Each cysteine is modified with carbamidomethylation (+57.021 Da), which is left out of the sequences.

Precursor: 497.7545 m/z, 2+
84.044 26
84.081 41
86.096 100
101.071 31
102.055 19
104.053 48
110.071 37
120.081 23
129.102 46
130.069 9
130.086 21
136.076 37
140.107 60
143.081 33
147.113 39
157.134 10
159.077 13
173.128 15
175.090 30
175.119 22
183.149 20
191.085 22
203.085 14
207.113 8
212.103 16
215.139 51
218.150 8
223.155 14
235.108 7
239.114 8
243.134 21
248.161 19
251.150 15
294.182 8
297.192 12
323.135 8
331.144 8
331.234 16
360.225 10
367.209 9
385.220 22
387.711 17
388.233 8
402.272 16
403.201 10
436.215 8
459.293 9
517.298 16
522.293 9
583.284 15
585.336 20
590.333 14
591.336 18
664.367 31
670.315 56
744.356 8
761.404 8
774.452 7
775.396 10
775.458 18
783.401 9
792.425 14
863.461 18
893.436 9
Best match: MAQFDAK[+56.0262]K
How sure: 90%
Modifications: propionylation on K7 | Molecular formula: C44H71N11O13S | Precursor mass error: -0.9 ppm | Cleavages seen: 7 of 7 | Protein match: Elongation factor 1-gamma (EEF1G, P26641) | Protein's organism: Homo sapiens | Order taken from the database: none
Peak annotations:
147.113 → y1
331.234 → y2
402.272 → y3
517.298 → y4
664.367 → y5
792.425 → y6
863.461 → y7
203.085 → b2
331.144 → b3
129.102 → y1-H2O
130.086 → y1-NH3
775.396 → y6-NH3
387.711 → y6-H2O^2
175.090 → a2
84.044 → imm Q-NH3
84.081 → imm K-NH3
101.071 → imm Q
104.053 → imm M
120.081 → imm F

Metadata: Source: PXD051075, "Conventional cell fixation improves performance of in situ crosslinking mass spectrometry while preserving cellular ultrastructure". The study's record names Escherichia coli and Homo sapiens. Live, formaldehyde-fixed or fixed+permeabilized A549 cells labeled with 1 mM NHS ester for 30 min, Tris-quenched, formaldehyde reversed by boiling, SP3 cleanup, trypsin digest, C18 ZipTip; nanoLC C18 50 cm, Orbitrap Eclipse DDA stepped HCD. Sample conditions: strain: A549; material: cells; treatment: 4% formaldehyde fixation; dose: 1 mM labeling reagent; time: 30 min labeling; medium: Ham's F-12K with 10% FBS. The proteins had been digested by trypsin. For these measurements the instrument was Orbitrap Eclipse and fragmentation was done by HCD.